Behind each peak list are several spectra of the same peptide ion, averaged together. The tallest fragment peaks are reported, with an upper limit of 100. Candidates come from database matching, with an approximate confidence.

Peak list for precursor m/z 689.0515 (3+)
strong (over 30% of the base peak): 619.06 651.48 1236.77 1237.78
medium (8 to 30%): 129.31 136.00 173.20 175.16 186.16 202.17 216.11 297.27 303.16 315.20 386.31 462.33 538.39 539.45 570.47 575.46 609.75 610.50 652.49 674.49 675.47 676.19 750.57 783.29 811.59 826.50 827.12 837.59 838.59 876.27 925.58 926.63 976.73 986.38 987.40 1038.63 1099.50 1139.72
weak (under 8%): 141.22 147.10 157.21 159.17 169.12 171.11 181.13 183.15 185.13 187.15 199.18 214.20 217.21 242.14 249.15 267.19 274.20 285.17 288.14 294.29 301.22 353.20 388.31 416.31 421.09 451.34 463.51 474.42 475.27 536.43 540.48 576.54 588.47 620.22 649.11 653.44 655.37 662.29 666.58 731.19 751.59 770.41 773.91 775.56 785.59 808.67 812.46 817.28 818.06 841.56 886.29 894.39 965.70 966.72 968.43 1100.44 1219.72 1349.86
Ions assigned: 157.21 [y1-H2O]; 173.20 [a2]; 175.16 [y1]; 183.15 [b2-H2O]; 297.27 [b3-H2O]; 315.20 [b3]; 386.31 [a4]; 462.33 [y4]; 570.47 [y10++]; 575.46 [y5]; 576.54 [y5 iso1]; 588.47 [b6]; 619.06 [y11++]; 651.48 [y18+++]; 674.49 [y6]; 675.47 [y12++]; 783.29 [y14++]; 811.59 [y7]; 826.50 [y15++]; 876.27 [y16++]; 925.58 [y8]; 976.73 [y18++]; 1038.63 [y9]; 1139.72 [y10]; 1219.72 [y11-NH3]; 1236.77 [y11]; 1237.78 [y11 iso1]; 1349.86 [y12]
Peptide matches:
* ISNVSSQLPTINHVLSSIR [99%]
Modifications: none | Molecular formula: C89H153N27O29 | Matched intensity: 49% | Bonds covered: 15 of 18

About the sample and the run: The specimen is from Zea mays. Dissociation method: HCD. The fragment scans are low resolution (about ±0.5 m/z).